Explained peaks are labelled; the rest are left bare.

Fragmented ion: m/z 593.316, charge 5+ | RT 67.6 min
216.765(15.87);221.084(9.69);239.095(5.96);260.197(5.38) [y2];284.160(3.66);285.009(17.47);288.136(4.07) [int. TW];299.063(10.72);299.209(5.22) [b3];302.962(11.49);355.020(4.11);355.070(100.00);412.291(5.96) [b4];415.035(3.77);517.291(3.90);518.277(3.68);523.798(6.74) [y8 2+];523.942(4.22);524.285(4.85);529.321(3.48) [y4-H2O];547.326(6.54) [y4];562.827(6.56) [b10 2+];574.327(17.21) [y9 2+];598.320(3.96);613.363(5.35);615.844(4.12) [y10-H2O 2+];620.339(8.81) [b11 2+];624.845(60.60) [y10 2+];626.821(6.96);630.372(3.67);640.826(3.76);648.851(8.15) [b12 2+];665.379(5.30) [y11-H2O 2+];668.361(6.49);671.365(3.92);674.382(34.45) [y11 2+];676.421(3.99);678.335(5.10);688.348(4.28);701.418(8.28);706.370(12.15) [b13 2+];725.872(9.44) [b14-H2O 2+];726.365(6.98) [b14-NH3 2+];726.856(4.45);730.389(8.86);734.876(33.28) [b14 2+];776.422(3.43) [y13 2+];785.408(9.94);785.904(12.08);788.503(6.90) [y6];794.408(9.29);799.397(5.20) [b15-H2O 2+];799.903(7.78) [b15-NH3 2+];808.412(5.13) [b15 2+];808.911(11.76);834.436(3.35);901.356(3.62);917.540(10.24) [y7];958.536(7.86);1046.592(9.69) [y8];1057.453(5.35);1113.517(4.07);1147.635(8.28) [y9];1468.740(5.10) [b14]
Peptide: LGKIVDRIDNDGDGFVTTEELKTWIK [confident, 99%]
Mods: none; Calculated monoisotopic mass: 2961.5448 Da; Explained intensity: 48%; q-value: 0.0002; Protein match: Reticulocalbin-1 (RCN1, Q15293); Measured neutral mass: 2961.544 Da; Residues whose order the peaks leave open: L1-K3, V5-N10, L21-K22, T23-W24, I25-K26

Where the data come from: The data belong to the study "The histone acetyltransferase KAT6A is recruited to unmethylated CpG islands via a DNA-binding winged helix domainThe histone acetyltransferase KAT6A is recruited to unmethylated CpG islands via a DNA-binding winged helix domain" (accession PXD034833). Source species: Homo sapiens. The sample: strain: HEK293; material: cells; extract: FLAG immunoprecipitation. Peptides were generated by digestion with trypsin. Which instrument and fragmentation? Q Exactive HF and HCD.